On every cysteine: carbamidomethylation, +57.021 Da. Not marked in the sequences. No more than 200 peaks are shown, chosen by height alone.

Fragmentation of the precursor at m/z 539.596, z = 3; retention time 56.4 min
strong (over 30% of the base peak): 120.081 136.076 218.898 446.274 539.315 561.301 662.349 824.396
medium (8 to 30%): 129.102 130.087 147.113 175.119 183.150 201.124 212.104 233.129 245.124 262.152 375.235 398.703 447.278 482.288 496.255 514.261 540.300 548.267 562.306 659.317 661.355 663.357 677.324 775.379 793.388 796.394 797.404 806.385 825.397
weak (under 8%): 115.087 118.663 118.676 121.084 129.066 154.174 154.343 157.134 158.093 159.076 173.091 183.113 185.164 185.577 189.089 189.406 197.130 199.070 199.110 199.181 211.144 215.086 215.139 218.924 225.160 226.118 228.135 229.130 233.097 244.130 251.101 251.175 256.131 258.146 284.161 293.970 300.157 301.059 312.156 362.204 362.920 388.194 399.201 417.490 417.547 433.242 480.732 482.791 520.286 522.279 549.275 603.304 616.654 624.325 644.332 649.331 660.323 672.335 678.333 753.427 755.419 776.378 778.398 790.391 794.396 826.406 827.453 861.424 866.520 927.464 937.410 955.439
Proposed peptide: ELRDYFMTDAISR (confidence 0.99)
Elemental formula: C70H109N19O23S; Monoisotopic mass: 1615.7664 Da; Matched intensity: 58%; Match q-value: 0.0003; Order taken from the database: E1-D4
What each peak is: 175.119 (y1), 262.152 (y2), 375.235 (y3), 446.274 (y4), 561.301 (y5), 662.349 (y6), 793.388 (y7), 514.261 (b4), 677.324 (b5), 824.396 (b6), 955.439 (b7), 158.093 (y1-NH3), 245.124 (y2-NH3), 644.332 (y6-H2O), 775.379 (y7-H2O), 388.194 (y7-H2O(2+)), 496.255 (b4-H2O), 659.317 (b5-H2O), 806.385 (b6-H2O), 215.139 (a2), 649.331 (a5), 183.113 (int. IS-H2O), 201.124 (int. IS), 215.086 (int. MT-H2O), 233.097 (int. MT), 300.157 (int. DAI), 120.081 (imm(F)), 136.076 (imm(Y)), 121.084 (imm(F) M+1), 447.278 (y4 M+1), 562.306 (y5 M+1), 660.323 (b5-H2O M+1), 663.357 (y6 M+1), 678.333 (b5 M+1), 776.378 (y7-H2O M+1), 794.396 (y7 M+1), 825.397 (b6 M+1), 826.406 (b6 M+2)

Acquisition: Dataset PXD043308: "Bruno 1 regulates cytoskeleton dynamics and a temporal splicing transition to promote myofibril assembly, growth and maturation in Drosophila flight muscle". The material is from Drosophila melanogaster. Sample conditions: material: flight muscle. For digestion, trypsin was used. Fragmentation: HCD; instrument: Q Exactive HF.